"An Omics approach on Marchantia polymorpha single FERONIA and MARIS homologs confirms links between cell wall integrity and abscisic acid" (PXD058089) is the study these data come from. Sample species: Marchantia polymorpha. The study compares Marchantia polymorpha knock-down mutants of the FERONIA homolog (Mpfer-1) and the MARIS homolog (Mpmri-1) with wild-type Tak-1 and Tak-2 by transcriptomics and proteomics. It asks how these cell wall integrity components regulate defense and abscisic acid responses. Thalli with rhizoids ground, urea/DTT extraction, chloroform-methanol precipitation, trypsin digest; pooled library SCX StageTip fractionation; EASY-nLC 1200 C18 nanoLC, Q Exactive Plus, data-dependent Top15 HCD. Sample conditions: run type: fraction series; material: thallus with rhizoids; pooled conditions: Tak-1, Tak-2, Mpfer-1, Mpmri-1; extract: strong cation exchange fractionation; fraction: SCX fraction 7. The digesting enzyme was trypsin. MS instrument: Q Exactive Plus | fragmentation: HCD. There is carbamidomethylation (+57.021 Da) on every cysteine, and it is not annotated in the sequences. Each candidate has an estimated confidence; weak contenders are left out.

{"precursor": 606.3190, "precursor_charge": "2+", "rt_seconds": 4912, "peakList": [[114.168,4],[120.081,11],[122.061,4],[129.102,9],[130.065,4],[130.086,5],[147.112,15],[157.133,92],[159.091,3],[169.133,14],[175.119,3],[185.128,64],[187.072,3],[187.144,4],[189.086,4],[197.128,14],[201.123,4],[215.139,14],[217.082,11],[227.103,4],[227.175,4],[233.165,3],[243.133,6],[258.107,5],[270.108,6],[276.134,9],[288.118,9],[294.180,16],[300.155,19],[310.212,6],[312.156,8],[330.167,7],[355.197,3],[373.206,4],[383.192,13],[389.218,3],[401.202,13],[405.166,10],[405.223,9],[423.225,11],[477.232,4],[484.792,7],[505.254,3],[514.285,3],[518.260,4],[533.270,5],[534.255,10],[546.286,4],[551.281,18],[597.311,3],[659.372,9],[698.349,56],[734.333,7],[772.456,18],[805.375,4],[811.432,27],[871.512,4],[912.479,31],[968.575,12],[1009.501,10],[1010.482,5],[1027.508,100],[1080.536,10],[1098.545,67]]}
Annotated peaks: y1 147.11, y2 294.18, y3 423.23, y4 551.28, y5 698.35, y6 811.43, y7 912.48, y8 1027.51, y9 1098.55, b2 185.13, b3 300.16, b4 401.20, b5 514.29, y1-18 129.10, y1-17 130.09, y4-18 533.27, y4-17 534.26, y8-18 1009.50, y8-17 1010.48, y8-18^2+ 505.25, y9-18 1080.54, b4-18 383.19, a2 157.13, a4 373.21, precursor-18^2+ 597.31, int(AD) 187.07, int(TL-28) 187.14, int(DT-28) 189.09, int(TL-18) 197.13, int(TL) 215.14, int(DT) 217.08, int(QE) 258.11, int(ADT-18) 270.11, int(FQ) 276.13, int(ADT) 288.12, int(DTL-18) 312.16, int(DTL) 330.17, int(LFQ) 389.22, int(DTLF) 477.23, int(LFQE) 518.26, imm F 120.08
Proposed peptide: IADTLFQEFK [0.99]
Calculated mass: 1210.6234 Da
Precursor mass error: +0.0 ppm
Intensity explained: 83%
Cleavages seen: 9 of 9
Observed mass: 1210.623 Da
Looks chimeric with: LEPVIIELER [z=2] - y1 175.12, b2 243.13, y4 546.29, y5 659.37, y6 772.46, y8 968.58